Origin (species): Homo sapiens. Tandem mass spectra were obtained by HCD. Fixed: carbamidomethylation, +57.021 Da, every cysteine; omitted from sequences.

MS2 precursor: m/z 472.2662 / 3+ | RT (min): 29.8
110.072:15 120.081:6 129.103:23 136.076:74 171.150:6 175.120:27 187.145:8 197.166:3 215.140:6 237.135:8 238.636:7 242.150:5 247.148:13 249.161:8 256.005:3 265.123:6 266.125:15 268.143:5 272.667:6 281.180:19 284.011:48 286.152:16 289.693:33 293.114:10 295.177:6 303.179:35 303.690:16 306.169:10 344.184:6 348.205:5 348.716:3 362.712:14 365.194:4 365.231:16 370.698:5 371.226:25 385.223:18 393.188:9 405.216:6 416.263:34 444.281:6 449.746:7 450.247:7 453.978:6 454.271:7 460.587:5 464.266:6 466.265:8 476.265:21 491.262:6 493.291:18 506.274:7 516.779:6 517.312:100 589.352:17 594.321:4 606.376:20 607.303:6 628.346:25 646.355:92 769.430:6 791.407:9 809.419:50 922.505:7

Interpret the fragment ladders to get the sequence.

The precursor sits at m/z 472.2662 with charge 3+, so the neutral mass is 1413.777 Da.

The y-ion series, read from the C-terminus, with a start of 19.018 (water plus a proton):
y1 175.120: +156.102 = R
y2 303.179: +128.059 = Q
y3 416.263: +113.084 = L/I
y4 517.312: +101.049 = T
y5 646.355: +129.043 = E
y6 809.419: +163.064 = Y
y7 922.505: +113.086 = L/I
Gap between the last y ion and the whole peptide (MH+): 492.28 = a gap, not read here

b series, read from the N-terminus, beginning at a proton (1.007):
b? 365.231: +364.224 = a gap, not read here
b? 493.291: +128.060 = Q
b? 606.376: +113.085 = L/I

So far the sequence reads [364.224]QLYETLQR, with masses in place of the unread parts. L = Leu or Ile.

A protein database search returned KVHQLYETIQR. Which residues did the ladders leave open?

The gap of 364.224 is KVH, calculated 364.222.
Calculated mass 1413.773 Da; observed 1413.777 Da.

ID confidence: very high
Labelled peaks: 110.07 -> imm H, 136.08 -> imm Y, 175.12 -> y(1), 187.15 -> internal-TI-CO, 215.14 -> internal-TI, 237.14 -> internal-VH, 238.64 -> b(4)-NH3²⁺, 242.15 -> internal-QL, 247.15 -> b(4)²⁺, 266.13 -> internal-HQ, 286.15 -> y(2)-NH3, 293.11 -> internal-YE, 295.18 -> b(5)-NH3²⁺, 303.18 -> y(2), 303.69 -> b(5)²⁺, 344.18 -> internal-ETI, 348.21 -> b(3)-NH3, 365.19 -> internal-VHQ, 365.23 -> b(3), 385.22 -> b(6)²⁺, 405.22 -> y(6)²⁺, 416.26 -> y(3), 449.75 -> b(7)²⁺, 450.25 -> b(7)²⁺ M+1, 466.27 -> precursor-H2O³⁺, 476.27 -> b(4)-NH3, 491.26 -> b(8)-H2O²⁺, 493.29 -> b(4), 516.78 -> y(8)-H2O²⁺, 517.31 -> y(4), 589.35 -> b(5)-NH3, 594.32 -> y(9)²⁺, 606.38 -> b(5), 628.35 -> y(5)-H2O, 646.36 -> y(5), 791.41 -> y(6)-H2O, 809.42 -> y(6), 922.51 -> y(7)